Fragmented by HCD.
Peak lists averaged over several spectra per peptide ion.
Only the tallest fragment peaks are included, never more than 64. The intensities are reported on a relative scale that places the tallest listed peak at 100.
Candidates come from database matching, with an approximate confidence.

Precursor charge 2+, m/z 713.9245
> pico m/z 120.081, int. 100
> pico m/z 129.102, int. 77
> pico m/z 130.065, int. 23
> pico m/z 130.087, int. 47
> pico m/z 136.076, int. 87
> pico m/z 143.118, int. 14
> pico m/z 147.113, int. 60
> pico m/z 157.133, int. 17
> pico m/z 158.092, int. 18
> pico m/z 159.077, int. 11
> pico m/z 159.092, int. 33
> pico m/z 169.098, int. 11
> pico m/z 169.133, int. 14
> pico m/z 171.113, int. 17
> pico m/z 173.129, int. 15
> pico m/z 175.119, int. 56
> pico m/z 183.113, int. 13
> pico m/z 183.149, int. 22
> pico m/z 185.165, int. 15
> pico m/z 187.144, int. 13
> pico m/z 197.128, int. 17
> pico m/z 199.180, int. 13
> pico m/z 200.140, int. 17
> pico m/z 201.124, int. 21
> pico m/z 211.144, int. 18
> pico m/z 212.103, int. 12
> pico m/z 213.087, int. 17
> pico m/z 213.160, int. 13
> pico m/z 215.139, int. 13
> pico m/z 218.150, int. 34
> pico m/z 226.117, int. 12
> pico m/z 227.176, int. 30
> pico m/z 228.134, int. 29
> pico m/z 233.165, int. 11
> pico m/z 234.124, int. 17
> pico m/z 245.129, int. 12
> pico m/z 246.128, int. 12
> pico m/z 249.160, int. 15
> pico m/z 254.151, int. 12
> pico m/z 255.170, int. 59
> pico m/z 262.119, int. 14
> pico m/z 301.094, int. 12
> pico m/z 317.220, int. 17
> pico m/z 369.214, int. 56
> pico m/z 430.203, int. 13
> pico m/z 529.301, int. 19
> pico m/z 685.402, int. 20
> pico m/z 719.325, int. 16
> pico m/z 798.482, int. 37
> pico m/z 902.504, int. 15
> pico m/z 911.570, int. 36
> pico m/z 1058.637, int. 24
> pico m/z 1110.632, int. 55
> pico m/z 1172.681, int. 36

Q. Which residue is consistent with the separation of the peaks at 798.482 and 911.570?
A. The step is 113.088; leucine or isoleucine (L/I) has residue mass 113.084 and matches it.

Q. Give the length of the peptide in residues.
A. Its length is 12 residues.

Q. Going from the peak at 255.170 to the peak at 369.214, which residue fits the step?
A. Difference 114.044, in line with asparagine (N) (residue mass 114.043).

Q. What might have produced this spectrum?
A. [Formyl]-LINFLLRPDVAK (prob. 0.99)

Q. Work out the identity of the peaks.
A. 120.08: Imm-F, 129.10: y1-18, 130.09: y1-17, 143.12: internal VA-28, 147.11: y1, 171.11: internal VA, 200.14: y2-18, 201.12: y2-17, 213.09: internal PD, 218.15: y2, 227.18: a2, 228.13: internal IN, 234.12: internal NF-28, 255.17: b2, 262.12: internal NF, 317.22: y3, 369.21: b3, 529.30: y5, 685.40: y6, 798.48: y7, 911.57: y8, 1058.64: y9, 1110.63: b9, 1172.68: y10

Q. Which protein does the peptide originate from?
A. Spermidine/putrescine-binding periplasmic protein (potD, P0AFK9), residues 274 to 285.

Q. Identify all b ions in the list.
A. b2, b3 and b9.

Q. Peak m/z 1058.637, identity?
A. m/z 1058.637, ion y9, the last 9 residues (FLLRPDVAK), charge 1+.